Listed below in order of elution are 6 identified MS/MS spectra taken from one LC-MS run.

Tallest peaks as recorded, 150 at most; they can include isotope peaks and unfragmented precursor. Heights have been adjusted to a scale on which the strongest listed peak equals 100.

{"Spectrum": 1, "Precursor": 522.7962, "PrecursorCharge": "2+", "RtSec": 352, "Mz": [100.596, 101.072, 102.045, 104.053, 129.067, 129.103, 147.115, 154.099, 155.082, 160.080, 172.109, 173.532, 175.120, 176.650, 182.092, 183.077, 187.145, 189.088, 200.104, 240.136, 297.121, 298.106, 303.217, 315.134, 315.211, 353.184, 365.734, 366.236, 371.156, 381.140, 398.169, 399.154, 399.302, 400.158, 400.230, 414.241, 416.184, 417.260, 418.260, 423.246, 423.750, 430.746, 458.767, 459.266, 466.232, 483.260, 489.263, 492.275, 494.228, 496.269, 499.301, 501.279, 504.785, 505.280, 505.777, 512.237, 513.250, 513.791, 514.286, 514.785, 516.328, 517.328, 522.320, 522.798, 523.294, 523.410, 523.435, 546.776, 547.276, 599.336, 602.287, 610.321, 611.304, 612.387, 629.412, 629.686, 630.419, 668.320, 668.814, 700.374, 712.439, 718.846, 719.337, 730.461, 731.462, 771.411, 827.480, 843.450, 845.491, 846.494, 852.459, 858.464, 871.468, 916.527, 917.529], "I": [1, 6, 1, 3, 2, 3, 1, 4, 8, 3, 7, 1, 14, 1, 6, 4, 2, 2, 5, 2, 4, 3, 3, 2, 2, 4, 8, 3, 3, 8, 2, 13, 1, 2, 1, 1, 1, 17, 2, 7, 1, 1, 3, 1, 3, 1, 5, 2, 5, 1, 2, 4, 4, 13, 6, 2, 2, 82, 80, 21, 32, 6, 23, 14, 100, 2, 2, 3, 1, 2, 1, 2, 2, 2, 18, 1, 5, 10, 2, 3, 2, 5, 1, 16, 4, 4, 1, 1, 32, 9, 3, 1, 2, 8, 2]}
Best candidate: QADTLVNKR
Est. probability: 99%
Also possible: none
Formula: C43H77N15O15
Theoretical neutral mass: 1043.5724 Da
Intensity explained: 50%
Taxon: Acididesulfobacillus acetoxydans
Marked peaks: 513.791 is precursor-H2O²⁺; 516.328 is y4; 845.491 is y7; 629.412 is y5; 417.260 is y3; 730.461 is y6; 522.798 is precursor²⁺; 175.120 is y1; 399.154 is b4-NH3; 846.494 is y7 M+1; 916.527 is y8; 365.734 is y6²⁺; 172.109 is a2; 423.246 is y7²⁺; 182.092 is b2-H2O; 517.328 is y4 M+1; 101.072 is a1; 630.419 is y5 M+1; 200.104 is b2; 731.462 is y6 M+1; 297.121 is b3-H2O; 183.077 is b2-NH3; 298.106 is b3-NH3; 458.767 is y8²⁺; 303.217 is y2; 852.459 is b8-H2O; 366.236 is y6²⁺ M+1; 499.301 is y4-NH3; 315.134 is b3; 418.260 is y3 M+1; 917.529 is y8 M+1; 315.211 is y5²⁺; 512.237 is b5-NH3; 611.304 is b6-NH3; 398.169 is b4-H2O; 612.387 is y5-NH3; 400.158 is b4-NH3 M+1; 610.321 is b6-H2O; 400.230 is y3-NH3; 414.241 is y7-H2O²⁺; 827.480 is y7-H2O; 416.184 is b4; 459.266 is y8²⁺ M+1; 423.750 is y7²⁺ M+1

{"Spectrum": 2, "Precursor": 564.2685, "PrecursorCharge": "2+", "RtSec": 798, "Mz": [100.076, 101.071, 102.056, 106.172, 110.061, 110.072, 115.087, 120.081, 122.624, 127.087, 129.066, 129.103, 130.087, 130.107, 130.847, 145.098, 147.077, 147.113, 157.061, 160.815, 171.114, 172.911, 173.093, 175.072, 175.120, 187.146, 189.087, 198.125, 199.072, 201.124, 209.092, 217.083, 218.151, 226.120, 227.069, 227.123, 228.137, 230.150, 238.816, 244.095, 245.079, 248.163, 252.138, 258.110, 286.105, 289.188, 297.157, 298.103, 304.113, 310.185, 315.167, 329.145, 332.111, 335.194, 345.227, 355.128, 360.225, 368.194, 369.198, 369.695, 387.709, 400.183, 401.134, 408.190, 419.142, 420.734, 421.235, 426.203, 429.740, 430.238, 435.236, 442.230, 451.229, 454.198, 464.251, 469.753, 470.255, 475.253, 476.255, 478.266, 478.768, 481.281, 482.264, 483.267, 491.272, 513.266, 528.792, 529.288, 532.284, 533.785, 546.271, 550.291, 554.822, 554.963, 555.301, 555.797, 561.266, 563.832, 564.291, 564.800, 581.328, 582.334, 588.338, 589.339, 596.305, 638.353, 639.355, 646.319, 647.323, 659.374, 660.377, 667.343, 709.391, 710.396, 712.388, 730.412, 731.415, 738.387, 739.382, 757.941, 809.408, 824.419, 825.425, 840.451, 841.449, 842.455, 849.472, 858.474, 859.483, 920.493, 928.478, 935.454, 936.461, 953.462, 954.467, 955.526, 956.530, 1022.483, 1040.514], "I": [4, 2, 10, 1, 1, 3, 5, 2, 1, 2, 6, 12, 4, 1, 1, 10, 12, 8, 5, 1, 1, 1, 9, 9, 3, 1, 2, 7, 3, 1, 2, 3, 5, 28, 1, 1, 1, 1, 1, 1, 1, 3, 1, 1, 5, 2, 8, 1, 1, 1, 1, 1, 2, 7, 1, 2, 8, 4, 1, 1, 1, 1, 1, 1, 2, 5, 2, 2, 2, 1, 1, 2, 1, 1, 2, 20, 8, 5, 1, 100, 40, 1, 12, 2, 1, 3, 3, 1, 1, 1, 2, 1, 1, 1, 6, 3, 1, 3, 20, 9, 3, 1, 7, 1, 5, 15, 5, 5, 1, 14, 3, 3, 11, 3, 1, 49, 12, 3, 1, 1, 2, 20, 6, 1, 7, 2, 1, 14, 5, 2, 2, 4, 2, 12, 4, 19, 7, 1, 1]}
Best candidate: SSEDAGVFSTK
Est. probability: 99%
Also possible: none
Formula: C47H74N12O20
Theoretical neutral mass: 1126.5142 Da
Intensity explained: 25%
Taxon: Acididesulfobacillus acetoxydans
Marked peaks: 824.419 is y8; 638.353 is y6; 482.264 is y4; 129.103 is y1-H2O; 147.077 is a2; 953.462 is y9; 709.391 is y7; 102.056 is imm(E); 175.072 is b2; 147.113 is y1; 335.194 is y3; 825.425 is y8 M+1; 286.105 is b3-H2O; 639.355 is y6 M+1; 157.061 is b2-H2O; 130.087 is y1-NH3; 935.454 is y9-H2O; 954.467 is y9 M+1; 710.396 is y7 M+1; 248.163 is y2; 581.328 is y5; 483.267 is y4 M+1; 332.111 is SED internal; 120.081 is imm(F); 936.461 is y9-H2O M+1; 419.142 is b4; 464.251 is y4-H2O; 401.134 is b4-H2O; 304.113 is b3; 1022.483 is y10-H2O; 130.107 is y1-H2O M+1; 244.095 is DAG internal; 582.334 is y5 M+1; 228.137 is AGV internal; 230.150 is y2-H2O
Probable co-eluting peptide: ATPQAALDAAAK/2 at m/z 564.31, with 173.093 is b2; 218.151 is y2; 289.188 is y3; 360.225 is y4; 475.253 is y5; 588.338 is y6; 659.374 is y7; 730.412 is y8; 858.474 is y9; 955.526 is y10

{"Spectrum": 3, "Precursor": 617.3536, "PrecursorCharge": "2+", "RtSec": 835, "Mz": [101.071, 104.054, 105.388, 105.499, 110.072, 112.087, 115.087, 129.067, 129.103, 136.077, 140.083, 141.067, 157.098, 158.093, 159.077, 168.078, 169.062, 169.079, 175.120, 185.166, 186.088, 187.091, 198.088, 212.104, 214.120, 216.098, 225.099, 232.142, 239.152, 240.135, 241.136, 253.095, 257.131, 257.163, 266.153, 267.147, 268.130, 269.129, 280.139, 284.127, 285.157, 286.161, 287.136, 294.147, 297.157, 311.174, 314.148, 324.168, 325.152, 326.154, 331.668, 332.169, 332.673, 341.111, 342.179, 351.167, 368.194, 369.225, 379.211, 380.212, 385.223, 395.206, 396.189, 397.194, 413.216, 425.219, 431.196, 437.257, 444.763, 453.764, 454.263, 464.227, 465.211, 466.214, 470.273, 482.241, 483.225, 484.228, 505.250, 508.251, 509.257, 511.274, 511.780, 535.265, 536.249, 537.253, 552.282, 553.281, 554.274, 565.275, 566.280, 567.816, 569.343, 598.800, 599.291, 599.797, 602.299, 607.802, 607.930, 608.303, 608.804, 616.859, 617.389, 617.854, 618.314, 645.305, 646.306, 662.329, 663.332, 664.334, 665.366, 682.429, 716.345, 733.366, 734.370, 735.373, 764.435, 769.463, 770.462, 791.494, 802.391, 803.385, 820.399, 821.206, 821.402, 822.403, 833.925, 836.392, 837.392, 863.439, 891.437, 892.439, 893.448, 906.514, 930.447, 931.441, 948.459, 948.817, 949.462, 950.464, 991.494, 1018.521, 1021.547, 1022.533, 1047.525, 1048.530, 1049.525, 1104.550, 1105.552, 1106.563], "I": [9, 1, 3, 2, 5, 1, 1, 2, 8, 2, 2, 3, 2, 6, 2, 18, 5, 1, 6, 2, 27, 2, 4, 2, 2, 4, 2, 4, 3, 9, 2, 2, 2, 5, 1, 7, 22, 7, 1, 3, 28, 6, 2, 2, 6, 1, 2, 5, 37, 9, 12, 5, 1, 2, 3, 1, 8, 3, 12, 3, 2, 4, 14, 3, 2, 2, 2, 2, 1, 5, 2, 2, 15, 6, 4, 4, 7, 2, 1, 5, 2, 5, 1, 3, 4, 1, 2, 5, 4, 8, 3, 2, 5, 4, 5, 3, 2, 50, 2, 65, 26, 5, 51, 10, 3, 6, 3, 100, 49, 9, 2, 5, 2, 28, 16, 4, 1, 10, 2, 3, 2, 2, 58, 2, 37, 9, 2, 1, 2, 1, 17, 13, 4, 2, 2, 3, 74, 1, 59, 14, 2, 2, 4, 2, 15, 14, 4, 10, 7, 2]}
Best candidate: VLDHSLVTPPR
Est. probability: 90%
Also possible: none
Formula: C55H92N16O16
Theoretical neutral mass: 1232.6877 Da
Intensity explained: 6%
Taxon: Acididesulfobacillus acetoxydans
Marked peaks: 769.463 is y7; 158.093 is y1-NH3; 175.120 is y1; 682.429 is y6; 569.343 is y5; 511.274 is y9²⁺; 110.072 is imm(H); 453.764 is y8²⁺; 1021.547 is y9; 470.273 is y4; 369.225 is y3; 770.462 is y7 M+1; 906.514 is y8; 185.166 is a2; 665.366 is b6; 567.816 is y10²⁺; 552.282 is b5; 454.263 is y8²⁺ M+1; 511.780 is y9²⁺ M+1; 444.763 is y8-H2O²⁺; 764.435 is b7; 112.087 is imm(R-NH3)
Probable co-eluting peptide: QGVGASAPGEFGR/2 at m/z 616.80, with 186.088 is b2; 232.142 is y2; 285.157 is b3; 342.179 is b4; 379.211 is y3; 413.216 is b5; 508.251 is y4; 565.275 is y5; 662.329 is y6; 733.366 is y7; 820.399 is y8; 891.437 is y9; 948.459 is y10; 1047.525 is y11; 1104.550 is y12

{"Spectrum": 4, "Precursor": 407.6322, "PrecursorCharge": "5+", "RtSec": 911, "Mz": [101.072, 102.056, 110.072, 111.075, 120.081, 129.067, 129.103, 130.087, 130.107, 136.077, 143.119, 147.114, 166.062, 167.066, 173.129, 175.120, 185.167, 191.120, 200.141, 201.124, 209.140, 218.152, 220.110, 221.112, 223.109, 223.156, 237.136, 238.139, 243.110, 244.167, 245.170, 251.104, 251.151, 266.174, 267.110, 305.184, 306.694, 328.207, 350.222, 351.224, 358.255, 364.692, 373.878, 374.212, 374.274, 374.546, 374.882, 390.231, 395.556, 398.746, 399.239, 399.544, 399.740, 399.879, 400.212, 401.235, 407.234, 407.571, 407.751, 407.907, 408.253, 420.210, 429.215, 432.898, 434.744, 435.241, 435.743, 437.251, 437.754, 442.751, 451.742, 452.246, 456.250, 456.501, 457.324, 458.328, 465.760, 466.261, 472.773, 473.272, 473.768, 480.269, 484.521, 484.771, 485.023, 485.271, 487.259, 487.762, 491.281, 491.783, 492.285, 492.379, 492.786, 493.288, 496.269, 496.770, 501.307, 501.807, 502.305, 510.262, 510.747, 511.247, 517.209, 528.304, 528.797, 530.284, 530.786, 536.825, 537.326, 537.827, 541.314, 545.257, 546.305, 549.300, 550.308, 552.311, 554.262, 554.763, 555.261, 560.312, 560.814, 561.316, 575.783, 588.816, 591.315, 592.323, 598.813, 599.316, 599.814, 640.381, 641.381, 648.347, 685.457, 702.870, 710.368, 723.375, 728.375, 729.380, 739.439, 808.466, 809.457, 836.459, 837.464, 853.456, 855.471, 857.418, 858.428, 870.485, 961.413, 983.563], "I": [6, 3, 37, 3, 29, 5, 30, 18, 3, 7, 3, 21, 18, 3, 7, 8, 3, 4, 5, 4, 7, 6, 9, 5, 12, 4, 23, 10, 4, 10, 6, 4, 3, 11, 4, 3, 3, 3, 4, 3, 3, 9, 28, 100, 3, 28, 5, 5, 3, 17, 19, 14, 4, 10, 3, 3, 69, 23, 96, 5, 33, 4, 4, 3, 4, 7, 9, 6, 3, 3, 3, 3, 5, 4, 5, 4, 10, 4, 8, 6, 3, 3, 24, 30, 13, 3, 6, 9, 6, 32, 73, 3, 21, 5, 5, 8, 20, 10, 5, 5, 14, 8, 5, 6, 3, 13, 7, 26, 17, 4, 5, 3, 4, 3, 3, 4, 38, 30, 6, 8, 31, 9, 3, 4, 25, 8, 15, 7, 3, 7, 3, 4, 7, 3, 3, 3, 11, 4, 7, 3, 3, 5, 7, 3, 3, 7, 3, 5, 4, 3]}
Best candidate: VIRDGVVVHEGNIDSLRR
Est. probability: 90%
Also possible: none
Formula: C86H148N30O27
Theoretical neutral mass: 2033.1130 Da
Intensity explained: 11%
Marked peaks: 110.072 is imm(H); 598.813 is y10²⁺; 399.544 is y10³⁺; 530.284 is y9²⁺; 266.174 is y4²⁺; 399.879 is y10³⁺ M+1; 465.760 is y8²⁺; 175.120 is y1; 599.316 is y10²⁺ M+1; 530.786 is y9²⁺ M+1; 640.381 is b6; 437.251 is y7²⁺; 541.314 is b5; 466.261 is y8²⁺ M+1; 648.347 is y11²⁺; 599.814 is y10²⁺ M+2; 111.075 is imm(H) M+1; 400.212 is y10³⁺ M+2; 641.381 is b6 M+1; 185.167 is a2; 437.754 is y7²⁺ M+1; 102.056 is imm(E)

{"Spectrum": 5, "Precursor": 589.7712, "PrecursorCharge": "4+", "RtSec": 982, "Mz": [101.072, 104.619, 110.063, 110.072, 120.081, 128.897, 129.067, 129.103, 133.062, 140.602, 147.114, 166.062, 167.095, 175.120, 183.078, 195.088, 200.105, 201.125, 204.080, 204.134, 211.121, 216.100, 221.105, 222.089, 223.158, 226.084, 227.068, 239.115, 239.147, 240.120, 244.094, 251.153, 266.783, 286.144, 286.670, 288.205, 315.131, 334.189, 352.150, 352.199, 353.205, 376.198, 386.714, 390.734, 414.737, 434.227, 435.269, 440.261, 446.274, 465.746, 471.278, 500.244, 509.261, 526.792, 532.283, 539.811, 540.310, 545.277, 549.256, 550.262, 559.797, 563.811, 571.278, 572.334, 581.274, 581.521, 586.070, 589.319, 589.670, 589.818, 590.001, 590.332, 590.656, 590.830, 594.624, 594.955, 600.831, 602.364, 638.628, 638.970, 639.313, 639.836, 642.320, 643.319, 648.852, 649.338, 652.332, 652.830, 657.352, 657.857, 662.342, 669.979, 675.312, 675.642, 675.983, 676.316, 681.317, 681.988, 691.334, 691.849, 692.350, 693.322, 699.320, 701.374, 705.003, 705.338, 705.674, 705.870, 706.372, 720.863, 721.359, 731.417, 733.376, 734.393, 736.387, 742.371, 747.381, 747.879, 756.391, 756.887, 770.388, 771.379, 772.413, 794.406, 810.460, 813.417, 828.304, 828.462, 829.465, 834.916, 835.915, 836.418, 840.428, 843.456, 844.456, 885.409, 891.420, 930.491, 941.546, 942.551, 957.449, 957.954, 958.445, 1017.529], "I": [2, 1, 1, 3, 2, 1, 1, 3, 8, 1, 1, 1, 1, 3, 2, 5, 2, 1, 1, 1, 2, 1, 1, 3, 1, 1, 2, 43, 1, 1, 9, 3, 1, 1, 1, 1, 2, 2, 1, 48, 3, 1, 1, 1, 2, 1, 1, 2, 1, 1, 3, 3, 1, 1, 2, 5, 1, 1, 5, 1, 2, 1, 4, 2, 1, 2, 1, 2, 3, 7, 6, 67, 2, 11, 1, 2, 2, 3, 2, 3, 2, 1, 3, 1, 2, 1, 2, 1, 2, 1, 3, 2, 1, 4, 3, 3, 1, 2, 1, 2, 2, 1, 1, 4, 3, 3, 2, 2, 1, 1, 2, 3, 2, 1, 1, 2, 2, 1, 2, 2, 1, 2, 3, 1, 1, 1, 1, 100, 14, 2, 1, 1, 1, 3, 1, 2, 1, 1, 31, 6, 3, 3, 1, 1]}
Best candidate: DQAQDQETHGGATSSAAEHFLR
Est. probability: 90%
Also possible: none
Formula: C96H146N32O38
Theoretical neutral mass: 2355.0476 Da
Intensity explained: 13%
Taxon: Acididesulfobacillus acetoxydans
Marked peaks: 244.094 is b2; 701.374 is y5; 175.120 is y1; 705.003 is y20³⁺; 500.244 is y9-H2O²⁺; 772.413 is y6; 957.449 is y18²⁺; 110.072 is imm(H); 957.954 is y18²⁺ M+1; 843.456 is y7; 705.338 is y20³⁺ M+1; 315.131 is b3; 652.332 is y13²⁺; 638.628 is y18³⁺; 227.068 is b2-NH3; 572.334 is y4; 705.674 is y20³⁺ M+2; 101.072 is imm(Q); 771.379 is y15²⁺; 721.359 is y14²⁺ M+1; 120.081 is imm(F); 559.797 is y10²⁺; 720.863 is y14²⁺; 930.491 is y8; 652.830 is y13²⁺ M+1; 891.420 is y17-NH3²⁺; 844.456 is y7 M+1; 681.317 is y19³⁺; 216.100 is a2; 226.084 is b2-H2O; 1017.529 is y9; 435.269 is y3; 286.670 is y4²⁺; 288.205 is y2; 509.261 is y9²⁺; 386.714 is y6²⁺; 465.746 is y8²⁺
Probable co-eluting peptide: ISGEVHRLPGYSNTNALDTEGK/4 at m/z 590.30, with 147.114 is y1; 201.125 is b2; 204.134 is y2; 434.227 is y4; 549.256 is y5; 662.342 is y6; 733.376 is y7

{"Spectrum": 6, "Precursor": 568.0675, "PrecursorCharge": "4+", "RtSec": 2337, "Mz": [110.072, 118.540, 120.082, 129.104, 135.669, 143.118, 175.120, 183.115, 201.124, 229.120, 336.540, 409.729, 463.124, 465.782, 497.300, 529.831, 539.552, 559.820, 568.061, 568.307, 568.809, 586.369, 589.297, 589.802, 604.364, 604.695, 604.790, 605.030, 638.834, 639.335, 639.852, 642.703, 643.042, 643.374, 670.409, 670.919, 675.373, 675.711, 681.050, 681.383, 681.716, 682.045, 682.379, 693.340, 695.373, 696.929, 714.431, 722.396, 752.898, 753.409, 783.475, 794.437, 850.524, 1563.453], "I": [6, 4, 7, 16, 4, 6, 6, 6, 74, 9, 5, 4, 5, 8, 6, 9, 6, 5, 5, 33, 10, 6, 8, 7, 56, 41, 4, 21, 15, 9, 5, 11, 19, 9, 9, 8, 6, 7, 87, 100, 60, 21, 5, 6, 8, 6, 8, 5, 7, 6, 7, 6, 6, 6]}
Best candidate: DIDDVRESPALKIMELLRR
Est. probability: 90%
Also possible: none
Formula: C97H169N29O31S
Theoretical neutral mass: 2268.2260 Da
Intensity explained: 66%
Taxon: Acididesulfobacillus acetoxydans
Marked peaks: 681.383 is y17³⁺ M+1; 681.050 is y17³⁺; 201.124 is a2; 681.716 is y17³⁺ M+2; 604.364 is y15³⁺; 604.695 is y15³⁺ M+1; 605.030 is y15³⁺ M+2; 682.045 is y17³⁺ M+3; 643.042 is y16³⁺ M+1; 642.703 is y16³⁺; 670.409 is y11²⁺; 643.374 is y16³⁺ M+2; 229.120 is b2; 529.831 is y8²⁺; 465.782 is y7²⁺; 175.120 is y1; 586.369 is y9²⁺

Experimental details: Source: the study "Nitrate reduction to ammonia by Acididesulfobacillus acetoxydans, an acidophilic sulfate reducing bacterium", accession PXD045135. Organism(s): Acididesulfobacillus acetoxydans. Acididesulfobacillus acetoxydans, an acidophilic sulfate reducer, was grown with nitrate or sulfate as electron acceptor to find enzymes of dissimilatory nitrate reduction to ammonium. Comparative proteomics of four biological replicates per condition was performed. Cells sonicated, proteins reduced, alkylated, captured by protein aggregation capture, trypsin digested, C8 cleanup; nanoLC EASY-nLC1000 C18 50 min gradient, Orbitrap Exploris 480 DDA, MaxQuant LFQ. Conditions of this sample: strain: DSM 29876; material: cells; medium: anoxic basal medium with glycerol and yeast extract; time: mid-exponential phase; treatment: nitrate as electron acceptor (20 mM nitrate). The digest was prepared with trypsin. Acquired on Orbitrap Exploris 480 with HCD.